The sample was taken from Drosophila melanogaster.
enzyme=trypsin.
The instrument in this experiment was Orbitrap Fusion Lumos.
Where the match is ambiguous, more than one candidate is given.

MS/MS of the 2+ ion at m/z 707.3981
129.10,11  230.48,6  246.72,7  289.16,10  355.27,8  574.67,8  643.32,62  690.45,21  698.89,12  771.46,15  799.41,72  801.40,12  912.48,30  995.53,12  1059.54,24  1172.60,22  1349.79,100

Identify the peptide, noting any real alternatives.
1. KLLM(ox)IGVPQENR [0.99]

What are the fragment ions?
289.16 (y2); 355.27 (b3); 643.32 (y5); 698.89 (prec-NH3²⁺); 771.46 (b7); 799.41 (y7); 912.48 (y8); 995.53 (y9-CH4SO); 1059.54 (y9); 1172.60 (y10)